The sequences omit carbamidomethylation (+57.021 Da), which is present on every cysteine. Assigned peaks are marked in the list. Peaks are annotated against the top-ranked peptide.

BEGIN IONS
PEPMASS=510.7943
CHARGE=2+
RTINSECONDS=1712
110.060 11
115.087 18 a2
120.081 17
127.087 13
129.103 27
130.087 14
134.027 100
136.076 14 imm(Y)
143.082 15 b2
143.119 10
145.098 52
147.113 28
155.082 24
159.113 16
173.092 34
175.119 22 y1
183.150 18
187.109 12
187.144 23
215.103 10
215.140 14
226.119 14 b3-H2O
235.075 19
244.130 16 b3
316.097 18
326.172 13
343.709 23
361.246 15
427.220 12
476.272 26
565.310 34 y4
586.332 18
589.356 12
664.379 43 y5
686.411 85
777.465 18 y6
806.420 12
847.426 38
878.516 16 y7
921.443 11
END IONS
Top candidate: AATLVQVYR
Certainty: 0.99
Formula: C46H77N13O13
Precursor error: -2.3 ppm
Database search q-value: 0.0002
From protein: Uncharacterized protein (Q9FMR8)
Taxon: Arabidopsis thaliana
Neutral mass: 1019.574 Da

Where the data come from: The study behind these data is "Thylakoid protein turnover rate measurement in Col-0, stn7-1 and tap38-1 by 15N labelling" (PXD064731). The sample under study is from Arabidopsis thaliana. Sample details: strain: Col-0; genotype: wild type; treatment: 15N metabolic labelling. Proteolysis: trypsin. Tandem mass spectra were obtained on Orbitrap Exploris 240 by means of HCD fragmentation.